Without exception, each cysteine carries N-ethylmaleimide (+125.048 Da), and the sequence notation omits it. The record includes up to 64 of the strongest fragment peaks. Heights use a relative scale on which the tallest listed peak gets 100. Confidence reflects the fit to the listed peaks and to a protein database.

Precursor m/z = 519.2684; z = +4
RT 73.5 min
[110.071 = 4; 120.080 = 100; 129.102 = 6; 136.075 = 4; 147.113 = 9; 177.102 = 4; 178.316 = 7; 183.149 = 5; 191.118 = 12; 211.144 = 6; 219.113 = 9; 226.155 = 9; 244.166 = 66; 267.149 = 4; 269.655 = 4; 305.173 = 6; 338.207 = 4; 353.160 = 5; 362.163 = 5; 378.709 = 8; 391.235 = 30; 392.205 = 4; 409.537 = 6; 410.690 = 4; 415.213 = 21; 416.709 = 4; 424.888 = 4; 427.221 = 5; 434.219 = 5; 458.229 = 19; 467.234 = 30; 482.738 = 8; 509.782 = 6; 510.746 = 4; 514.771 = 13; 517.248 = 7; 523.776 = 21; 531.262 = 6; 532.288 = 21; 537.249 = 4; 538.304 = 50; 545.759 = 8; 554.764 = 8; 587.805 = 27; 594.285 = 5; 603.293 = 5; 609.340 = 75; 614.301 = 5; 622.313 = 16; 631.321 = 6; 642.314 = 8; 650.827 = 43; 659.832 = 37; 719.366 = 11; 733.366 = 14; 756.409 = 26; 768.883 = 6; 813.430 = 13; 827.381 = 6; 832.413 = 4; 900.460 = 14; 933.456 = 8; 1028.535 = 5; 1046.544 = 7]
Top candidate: LPHFEHATLQSGFAFFPK
Conf.: almost certain, 99%
Other contenders: n/a
PTMs: none; Molecular formula: C101H140N24O24; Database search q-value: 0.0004; Observed mass: 2073.044 Da; Order not shown by the fragments: L1-P2, H3-A7
Marked peaks: {"imm(H)": 110.071, "imm(F)": 120.080, "y1-18": 129.102, "y1": 147.113, "a2": 183.149, "int FA-28": 191.118, "b2": 211.144, "int FA": 219.113, "y2-18": 226.155, "y2": 244.166, "y4^2+": 269.655, "y5^2+": 305.173, "y6^2+": 378.709, "y3": 391.235, "b10^3+": 392.205, "b7^2+": 416.709, "b8-18^2+": 458.229, "b8^2+": 467.234, "b9^2+": 523.776, "y4": 538.304, "b10^2+": 587.805, "y5": 609.340, "b11-18^2+": 622.313, "b11^2+": 631.321, "b12-18^2+": 650.827, "b12^2+": 659.832, "b13^2+": 733.366, "y6": 756.409, "b14^2+": 768.883, "y7": 813.430, "b7": 832.413, "y8": 900.460, "b8": 933.456, "b9": 1046.544}

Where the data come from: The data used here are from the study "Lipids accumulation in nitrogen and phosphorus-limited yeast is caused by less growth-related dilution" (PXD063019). Organisms in this study: Yarrowia lipolytica and Rhodotorula toruloides. Sample details: strain: IFO0880; material: cells; method: label-free data-dependent acquisition, Orbitrap Fusion Lumos. Proteolysis was carried out with trypsin. Peptides were fragmented with HCD.